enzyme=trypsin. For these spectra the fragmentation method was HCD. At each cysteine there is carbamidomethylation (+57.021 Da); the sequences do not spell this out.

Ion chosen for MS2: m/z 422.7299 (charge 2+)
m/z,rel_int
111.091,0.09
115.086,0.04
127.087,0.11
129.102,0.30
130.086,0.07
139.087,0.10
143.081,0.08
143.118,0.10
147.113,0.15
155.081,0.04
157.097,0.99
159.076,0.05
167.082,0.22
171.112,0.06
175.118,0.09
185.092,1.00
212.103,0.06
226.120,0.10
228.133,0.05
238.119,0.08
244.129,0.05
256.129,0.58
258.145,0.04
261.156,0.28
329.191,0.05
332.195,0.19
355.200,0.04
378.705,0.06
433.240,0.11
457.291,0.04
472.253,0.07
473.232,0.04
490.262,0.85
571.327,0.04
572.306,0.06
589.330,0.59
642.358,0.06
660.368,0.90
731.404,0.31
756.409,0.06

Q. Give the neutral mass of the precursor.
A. Evaluating 2 × (m/z − 1.00728) gives 843.445 Da.

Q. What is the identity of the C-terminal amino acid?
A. Lysine (K).

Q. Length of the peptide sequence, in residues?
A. 9 residues long.

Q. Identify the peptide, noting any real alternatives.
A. (ac)-AAAVGTANK
Est. probability: 0.99
Competing matches: -

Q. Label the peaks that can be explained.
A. 115.09 (internal AA-CO), 129.10 (y1-H2O), 130.09 (y1-NH3), 143.08 (internal AA), 143.12 (internal AV-CO), 147.11 (y1), 157.10 (a2), 159.08 (internal GT), 167.08 (b2-H2O), 171.11 (internal AV), 185.09 (b2), 228.13 (a3), 238.12 (b3-H2O), 244.13 (y2-NH3), 256.13 (b3), 258.15 (internal VGT), 261.16 (y2), 332.20 (y3), 355.20 (b4), 433.24 (y4), 472.25 (y5-H2O), 473.23 (y5-NH3), 490.26 (y5), 572.31 (y6-NH3), 589.33 (y6), 642.36 (y7-H2O), 660.37 (y7), 731.40 (y8)

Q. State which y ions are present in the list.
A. y1, y2, y3, y4, y5, y6, y7 and y8.